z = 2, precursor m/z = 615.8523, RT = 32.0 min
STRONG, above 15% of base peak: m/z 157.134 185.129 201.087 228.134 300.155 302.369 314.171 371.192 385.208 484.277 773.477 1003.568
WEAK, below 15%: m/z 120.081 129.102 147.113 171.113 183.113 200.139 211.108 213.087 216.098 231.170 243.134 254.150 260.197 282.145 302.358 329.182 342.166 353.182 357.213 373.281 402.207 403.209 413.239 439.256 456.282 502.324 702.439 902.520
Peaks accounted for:
147.113,y1 +K
260.197,y2 +L
373.281,y3 +L
502.324,y4 +E
702.439,y6 +TV
773.477,y7 +A
902.520,y8 +E
1003.568,y9 +T
228.134,b2 +LN
329.182,b3 +T
129.102,y1-H2O
211.108,b2-NH3
200.139,a2
Putative IDs:
#1 LNTEATVELLK | 99%
PTMs: none
Monoisotopic mass: 1229.6867 Da
Explained intensity: 23%
Neutral mass: 1229.690 Da
Order not shown by the fragments: L1-N2, T6-V7

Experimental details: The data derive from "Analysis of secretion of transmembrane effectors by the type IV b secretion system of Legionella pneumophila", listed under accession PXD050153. Organism(s): Legionella pneumophila. Enzyme: trypsin. MS2 spectra: HCD, acquired on Q Exactive.